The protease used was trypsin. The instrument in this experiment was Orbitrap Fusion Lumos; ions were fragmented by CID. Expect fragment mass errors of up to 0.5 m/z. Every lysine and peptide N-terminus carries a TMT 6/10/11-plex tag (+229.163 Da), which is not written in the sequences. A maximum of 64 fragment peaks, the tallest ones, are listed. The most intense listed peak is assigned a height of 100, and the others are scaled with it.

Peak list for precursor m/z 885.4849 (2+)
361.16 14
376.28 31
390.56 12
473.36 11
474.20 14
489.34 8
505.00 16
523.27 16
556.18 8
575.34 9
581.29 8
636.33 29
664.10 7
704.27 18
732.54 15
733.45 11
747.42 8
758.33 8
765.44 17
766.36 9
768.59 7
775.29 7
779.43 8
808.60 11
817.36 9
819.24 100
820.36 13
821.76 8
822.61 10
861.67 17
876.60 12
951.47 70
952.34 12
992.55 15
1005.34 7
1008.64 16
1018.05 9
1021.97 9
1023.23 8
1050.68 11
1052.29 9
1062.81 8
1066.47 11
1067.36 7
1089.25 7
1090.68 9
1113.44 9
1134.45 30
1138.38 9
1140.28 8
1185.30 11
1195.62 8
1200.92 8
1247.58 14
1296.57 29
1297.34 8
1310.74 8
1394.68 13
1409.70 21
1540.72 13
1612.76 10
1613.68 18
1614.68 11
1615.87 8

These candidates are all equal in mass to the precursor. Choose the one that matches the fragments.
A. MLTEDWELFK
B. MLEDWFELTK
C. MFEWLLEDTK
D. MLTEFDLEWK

Best fit: A
b and y ions matched: 18 for A, 7 for B, 5 for C and 10 for D.

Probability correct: 0.99
What each peak is: b5 819.24, y5 951.47, y1 376.28, b7 1134.45, y8 1296.57, y3 636.33, y9 1409.70, b4 704.27, y4 765.44, y2 523.27, b1 361.16, b8 1247.58, b2 474.20, b5 iso1 820.36, b9 1394.68, y5 iso1 952.34, precursor-H2O(2+) 876.60, y6 1066.47, b3 575.34, y4 iso1 766.36, y4-H2O 747.42, y7 1195.62, y6 iso1 1067.36, b6 1005.34